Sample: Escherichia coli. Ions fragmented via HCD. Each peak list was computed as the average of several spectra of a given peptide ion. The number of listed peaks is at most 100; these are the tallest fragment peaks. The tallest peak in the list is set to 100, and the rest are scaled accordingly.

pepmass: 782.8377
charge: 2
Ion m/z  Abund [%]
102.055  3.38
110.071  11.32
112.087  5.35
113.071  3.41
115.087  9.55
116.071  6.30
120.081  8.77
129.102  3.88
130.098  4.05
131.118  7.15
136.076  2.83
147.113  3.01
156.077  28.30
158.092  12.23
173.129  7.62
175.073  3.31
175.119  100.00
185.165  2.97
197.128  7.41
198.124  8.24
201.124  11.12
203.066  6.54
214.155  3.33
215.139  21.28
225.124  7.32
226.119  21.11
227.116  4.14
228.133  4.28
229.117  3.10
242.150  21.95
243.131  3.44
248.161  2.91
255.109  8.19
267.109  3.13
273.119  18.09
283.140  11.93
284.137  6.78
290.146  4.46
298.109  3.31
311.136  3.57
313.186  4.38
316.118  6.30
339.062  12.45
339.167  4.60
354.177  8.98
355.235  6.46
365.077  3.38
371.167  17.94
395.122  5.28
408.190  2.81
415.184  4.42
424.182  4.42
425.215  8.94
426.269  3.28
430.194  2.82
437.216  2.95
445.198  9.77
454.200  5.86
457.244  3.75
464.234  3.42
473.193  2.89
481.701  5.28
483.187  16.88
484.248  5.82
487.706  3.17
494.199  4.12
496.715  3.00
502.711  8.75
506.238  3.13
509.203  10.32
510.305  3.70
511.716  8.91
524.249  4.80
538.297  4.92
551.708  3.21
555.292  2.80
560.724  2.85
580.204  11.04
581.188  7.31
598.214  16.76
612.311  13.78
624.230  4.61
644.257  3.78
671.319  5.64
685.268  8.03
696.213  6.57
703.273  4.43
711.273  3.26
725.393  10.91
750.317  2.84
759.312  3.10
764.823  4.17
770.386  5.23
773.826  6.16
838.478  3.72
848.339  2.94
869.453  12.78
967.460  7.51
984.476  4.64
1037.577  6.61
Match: ELNADDVVFSFDR with a potassium ion in place of a proton (+37.956 Da); the site is not settled (very high)
Ions assigned:
imm R-17 112.09
imm F 120.08
y1-17 158.09
y1 175.12
y2-17 273.12
y2 290.15
y3 437.22
y4-18 506.24
y4 524.25
b5 581.19
y5 671.32
b6 696.21
y6 770.39
precursor-18^2 773.83
y7 869.45
y8-17 967.46
y8 984.48